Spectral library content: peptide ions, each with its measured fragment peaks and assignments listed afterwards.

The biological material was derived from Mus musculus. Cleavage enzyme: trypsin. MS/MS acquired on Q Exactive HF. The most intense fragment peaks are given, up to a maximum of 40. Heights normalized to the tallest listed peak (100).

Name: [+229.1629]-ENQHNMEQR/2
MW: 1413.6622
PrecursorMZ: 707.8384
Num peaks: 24
175.119 74 y1
188.160 34
212.717 42
212.724 100
230.170 75 cleaved tag
243.108 9 int(NQ)
286.151 13 y2-NH3
303.178 63 y2
304.029 36
331.218 19 a1
355.693 35
359.213 38 b1
369.690 18 b4++
418.199 13 b5-NH3++
426.712 65 b5++
473.256 46 b2
601.315 67 b3
602.298 14
710.378 16 a4
738.372 17 b4
852.417 13 b5
1056.464 18 y8
1256.542 13
1257.547 16
Reliability: confident

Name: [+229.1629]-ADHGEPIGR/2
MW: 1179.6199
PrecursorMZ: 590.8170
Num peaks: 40
158.092 10 y1-NH3
172.108 4
173.150 4
175.119 18 y1
176.160 6
183.149 10
188.160 10
211.685 8
215.114 6 y2-NH3
227.103 4 int(EP)
230.170 100 cleaved tag
232.140 26 y2
273.212 6 a1
277.150 6
284.124 4 int(GEP)
301.207 7 b1
305.661 6 b4++
306.120 4 int(HGE-H2O)
324.130 5 int(HGE)
344.249 4
347.168 4
356.184 4
370.182 9 b5++
376.276 43
416.234 27 b2
418.709 8 b6++
425.251 6 y4-NH3
442.277 20 y4
477.323 38
546.345 7
553.292 7 b3
572.361 8
605.291 6
610.314 4 b4
628.341 5 y6
711.362 7 a5
739.357 12 b5
765.400 26 y7
1022.504 5
1023.503 5
Reliability: confident

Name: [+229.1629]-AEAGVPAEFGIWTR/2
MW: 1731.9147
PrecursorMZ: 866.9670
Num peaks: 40
120.081 19 imm F
136.076 16
159.092 34 imm W
167.082 8
169.097 5
175.119 19 y1
175.156 5
176.160 9
185.092 5
188.160 14
212.445 9
212.452 31
213.087 31
230.170 100 cleaved tag
248.181 5
273.212 14 a1
298.139 9 int(PAE)
300.676 5
301.177 9
301.207 13 b1
304.028 10
312.155 10
376.275 31
399.727 24
430.250 17 b2
442.773 5
456.769 9
489.360 6
491.281 5
492.288 19
501.286 10 b3
558.309 33 b4
600.345 11
628.341 13
629.381 12 a5
657.376 20 b5
779.419 10 y6
798.445 12
1076.550 12 y9
1303.679 5 y12
Reliability: confident

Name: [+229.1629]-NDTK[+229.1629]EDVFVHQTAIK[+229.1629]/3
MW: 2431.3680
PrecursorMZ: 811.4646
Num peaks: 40
136.076 5
155.093 4
175.119 4
175.156 4
176.160 15
188.160 12
200.139 11
212.063 40
226.119 24
230.170 96 cleaved tag
262.151 13
266.124 11 int(HQ)
301.129 4
304.029 12
319.140 14
344.213 9 b1
376.276 58 y1
459.240 22 b2
489.359 24 y2
560.397 21 y3
581.311 100 b6++
630.846 31 b7++
661.445 35 y4
663.350 28
688.372 11
690.383 20
704.379 32 b8++
734.422 7
753.914 12 b9++
762.420 32
772.474 5 y5-NH3
789.503 12 y5
817.414 5
926.563 11 y6
988.535 9
1004.494 8
1161.616 22 b6
1260.682 5 b7
1379.755 5 a8
1407.752 9 b8
Reliability: confident